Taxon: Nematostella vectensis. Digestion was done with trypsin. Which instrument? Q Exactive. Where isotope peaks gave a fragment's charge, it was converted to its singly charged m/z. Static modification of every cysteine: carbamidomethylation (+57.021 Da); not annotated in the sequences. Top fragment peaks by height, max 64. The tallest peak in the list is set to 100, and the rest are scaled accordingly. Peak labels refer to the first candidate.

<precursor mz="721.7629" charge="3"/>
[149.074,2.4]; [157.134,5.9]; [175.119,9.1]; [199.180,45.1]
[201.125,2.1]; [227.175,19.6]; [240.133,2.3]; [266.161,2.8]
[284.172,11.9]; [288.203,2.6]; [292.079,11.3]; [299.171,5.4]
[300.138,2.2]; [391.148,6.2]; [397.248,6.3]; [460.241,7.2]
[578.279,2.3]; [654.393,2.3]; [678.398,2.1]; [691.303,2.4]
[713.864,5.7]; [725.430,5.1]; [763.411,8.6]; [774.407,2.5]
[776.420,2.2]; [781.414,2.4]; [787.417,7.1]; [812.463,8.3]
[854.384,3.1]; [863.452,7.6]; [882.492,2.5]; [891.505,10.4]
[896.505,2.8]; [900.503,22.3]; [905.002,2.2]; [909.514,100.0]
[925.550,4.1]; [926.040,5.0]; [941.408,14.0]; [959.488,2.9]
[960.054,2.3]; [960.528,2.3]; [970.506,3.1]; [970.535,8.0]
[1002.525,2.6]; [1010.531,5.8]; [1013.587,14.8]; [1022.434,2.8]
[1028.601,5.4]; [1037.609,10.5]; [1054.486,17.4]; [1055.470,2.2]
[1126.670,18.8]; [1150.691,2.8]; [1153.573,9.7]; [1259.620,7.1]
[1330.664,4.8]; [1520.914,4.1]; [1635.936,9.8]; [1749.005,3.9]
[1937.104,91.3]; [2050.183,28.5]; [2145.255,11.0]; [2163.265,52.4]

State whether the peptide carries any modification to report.
None to report.

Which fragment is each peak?
- 284.172: y2
- 654.393: y6
- 725.430: y7
- 812.463: y8
- 909.514: y9
- 1037.609: y10
- 1150.691: y11
- 1520.914: y14
- 1635.936: y15
- 1937.104: y18
- 2050.183: y19
- 227.175: b2
- 900.503: b8
- 1013.587: b9
- 1126.670: b10
- 266.161: y2-18
- 891.505: y9-18
- 960.054: y18-18^2
- 882.492: b8-18
- 199.180: a2
- 2163.265: prec
- 201.125: internal LS

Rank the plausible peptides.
{"ILSTIDKELLKPSASVALHK": 0.99}

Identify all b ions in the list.
b2, b8, b9 and b10.

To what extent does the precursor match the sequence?
m/z calculated: 721.7631. Resulting error: -0.3 ppm.

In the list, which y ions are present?
y2, y6, y7, y8, y9, y10, y11, y14, y15, y18 and y19.

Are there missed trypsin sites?
1, located after K7.